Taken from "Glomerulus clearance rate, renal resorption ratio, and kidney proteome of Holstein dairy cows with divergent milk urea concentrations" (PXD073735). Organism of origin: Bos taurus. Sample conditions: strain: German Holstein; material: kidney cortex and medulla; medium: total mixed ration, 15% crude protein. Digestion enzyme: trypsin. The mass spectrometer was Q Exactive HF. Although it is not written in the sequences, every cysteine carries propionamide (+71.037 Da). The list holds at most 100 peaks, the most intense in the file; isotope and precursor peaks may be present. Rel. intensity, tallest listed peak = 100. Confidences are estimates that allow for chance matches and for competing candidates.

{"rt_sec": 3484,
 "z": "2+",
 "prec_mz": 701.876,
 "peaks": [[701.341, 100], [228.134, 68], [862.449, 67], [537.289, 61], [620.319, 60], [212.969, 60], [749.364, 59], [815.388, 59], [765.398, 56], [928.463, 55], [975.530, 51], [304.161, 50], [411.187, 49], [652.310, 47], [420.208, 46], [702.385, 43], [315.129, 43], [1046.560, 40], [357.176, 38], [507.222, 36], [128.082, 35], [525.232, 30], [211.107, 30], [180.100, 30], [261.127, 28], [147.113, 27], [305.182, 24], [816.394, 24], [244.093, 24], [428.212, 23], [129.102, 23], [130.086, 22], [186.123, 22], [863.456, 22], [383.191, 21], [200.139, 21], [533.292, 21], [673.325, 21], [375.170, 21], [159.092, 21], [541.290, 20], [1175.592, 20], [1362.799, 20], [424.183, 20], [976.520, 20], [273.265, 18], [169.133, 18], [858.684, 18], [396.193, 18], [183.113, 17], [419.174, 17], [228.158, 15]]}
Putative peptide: LNEALLESIN[+0.9840]SAK
Confidence: near certain, 99%
Mods: deamidation on N10; Monoisotopic mass: 1401.7351 Da; Intensity explained: 47%; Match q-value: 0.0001; Species: Bos taurus; Precursor neutral mass: 1401.737 Da
Matched peaks: b2 at 228.134, y8 at 862.449, y6 at 620.319, y7 at 749.364, b7-H2O at 765.398, y9 at 975.530, b4-NH3 at 411.187, y4 at 420.208, int. NEA at 315.129, y10 at 1046.560, b3 at 357.176, b2-NH3 at 211.107, y1 at 147.113, y3 at 305.182, int. NE at 244.093, b4 at 428.212, y1-H2O at 129.102, y1-NH3 at 130.086, y8+i at 863.456, a2 at 200.139, y5 at 533.292, b5 at 541.290, y11 at 1175.592